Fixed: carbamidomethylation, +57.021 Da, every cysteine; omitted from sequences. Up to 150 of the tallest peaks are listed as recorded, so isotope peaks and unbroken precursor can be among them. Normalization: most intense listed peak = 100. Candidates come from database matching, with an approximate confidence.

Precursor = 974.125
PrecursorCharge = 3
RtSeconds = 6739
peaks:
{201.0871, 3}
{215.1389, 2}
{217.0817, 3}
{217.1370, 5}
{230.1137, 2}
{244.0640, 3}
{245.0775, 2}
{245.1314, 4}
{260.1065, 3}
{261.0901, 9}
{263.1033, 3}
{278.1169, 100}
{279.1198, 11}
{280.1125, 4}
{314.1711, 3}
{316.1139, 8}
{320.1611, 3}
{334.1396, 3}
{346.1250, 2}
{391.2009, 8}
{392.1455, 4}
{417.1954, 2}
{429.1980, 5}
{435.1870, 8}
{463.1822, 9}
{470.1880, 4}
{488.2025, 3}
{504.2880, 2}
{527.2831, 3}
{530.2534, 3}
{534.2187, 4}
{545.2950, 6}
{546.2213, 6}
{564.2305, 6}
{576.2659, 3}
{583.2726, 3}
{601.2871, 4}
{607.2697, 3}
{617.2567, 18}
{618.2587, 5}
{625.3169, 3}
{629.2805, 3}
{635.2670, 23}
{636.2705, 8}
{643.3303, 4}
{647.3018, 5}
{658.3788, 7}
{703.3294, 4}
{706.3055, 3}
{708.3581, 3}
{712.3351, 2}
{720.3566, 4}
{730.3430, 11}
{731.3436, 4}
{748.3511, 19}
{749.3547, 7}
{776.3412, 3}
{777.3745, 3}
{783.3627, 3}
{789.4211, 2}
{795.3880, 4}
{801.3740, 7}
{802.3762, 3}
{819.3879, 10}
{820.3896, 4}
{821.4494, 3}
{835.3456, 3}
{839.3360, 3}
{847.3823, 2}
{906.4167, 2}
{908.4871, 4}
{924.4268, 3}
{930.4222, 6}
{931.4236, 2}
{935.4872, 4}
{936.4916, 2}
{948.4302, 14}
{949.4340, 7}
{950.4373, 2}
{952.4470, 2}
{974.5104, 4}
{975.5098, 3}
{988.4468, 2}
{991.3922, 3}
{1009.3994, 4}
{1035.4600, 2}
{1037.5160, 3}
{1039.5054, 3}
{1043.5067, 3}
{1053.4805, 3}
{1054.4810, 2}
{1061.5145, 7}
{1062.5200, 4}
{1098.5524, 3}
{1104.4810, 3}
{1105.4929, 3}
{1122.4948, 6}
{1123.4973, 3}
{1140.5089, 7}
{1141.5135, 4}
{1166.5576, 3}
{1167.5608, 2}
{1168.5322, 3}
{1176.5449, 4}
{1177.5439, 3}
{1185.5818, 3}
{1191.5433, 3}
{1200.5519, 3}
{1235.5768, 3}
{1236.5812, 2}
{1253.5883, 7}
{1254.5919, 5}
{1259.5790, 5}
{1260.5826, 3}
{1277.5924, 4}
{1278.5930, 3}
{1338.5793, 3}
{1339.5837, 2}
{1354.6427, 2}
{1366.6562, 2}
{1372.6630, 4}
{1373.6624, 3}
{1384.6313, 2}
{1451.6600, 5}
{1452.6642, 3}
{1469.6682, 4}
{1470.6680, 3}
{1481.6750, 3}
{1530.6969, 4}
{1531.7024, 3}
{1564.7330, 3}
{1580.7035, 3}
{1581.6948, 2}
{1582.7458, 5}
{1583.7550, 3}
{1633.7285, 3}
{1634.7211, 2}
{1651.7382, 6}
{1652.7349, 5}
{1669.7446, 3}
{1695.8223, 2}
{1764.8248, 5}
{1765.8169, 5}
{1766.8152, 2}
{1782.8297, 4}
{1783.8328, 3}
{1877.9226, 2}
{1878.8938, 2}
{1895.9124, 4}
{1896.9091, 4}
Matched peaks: y2 +MQ (278.12), y3 +I (391.20), y4 +L (504.29), y8 (935.49), y9 +Y (1098.55), y10 +S (1185.58), y13 +SEE (1530.70), b3 +TAF (320.16), b4 +D (435.19), b5 +E (564.23), b6 +A (635.27), b7 +I (748.35), b8 +A (819.39), b9 +E (948.43), b10 +L (1061.51), b11 +D (1176.54), b12 +T (1277.59), y2-H2O (260.11), y2-NH3 (261.09), b5-H2O (546.22), b6-H2O (617.26), b7-H2O (730.34), b8-H2O (801.37), b10-H2O (1043.51), b12-H2O (1259.58), b13-H2O (1372.66), a6 (607.27), a7 (720.36), int(EA) (201.09), int(TL) (215.14), int(DT) (217.08), int(IM-CO) (217.14), int(DE) (245.08), int(IM) (245.13), int(FD) (263.10), int(EAI) (314.17), int(DEA) (316.11), int(AFD) (334.14), int(SEE) (346.13), int(FDE) (392.15), int(DTLS) (417.20), int(DEAI) (429.20), int(AFDE) (463.18), y2 13C (279.12), b6-H2O 13C (618.26), b6 13C (636.27), b7-H2O 13C (731.34), b7 13C (749.35), b8-H2O 13C (802.38), b8 13C (820.39), y8 13C (936.49), b9 13C (949.43), b9 13C2 (950.44), b10 13C (1062.52), b11 13C (1177.54), b12-H2O 13C (1260.58), b12 13C (1278.59), b13-H2O 13C (1373.66), y13 13C (1531.70)
Assignment: TAFDEAIAELDTLSEESYKDSTLIMQ
Match probability: 99%
Neutral mass: 2919.353 Da

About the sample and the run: Biological source: Homo sapiens. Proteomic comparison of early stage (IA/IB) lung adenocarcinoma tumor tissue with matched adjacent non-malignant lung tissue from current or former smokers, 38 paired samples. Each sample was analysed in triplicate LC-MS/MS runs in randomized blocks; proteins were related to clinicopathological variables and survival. Experimental condition: material: lung tissue; clinical group: lung adenocarcinoma tumor; method: nanoLC-MS/MS, Q Exactive Plus, data-dependent, label-free. Fragmentation by HCD.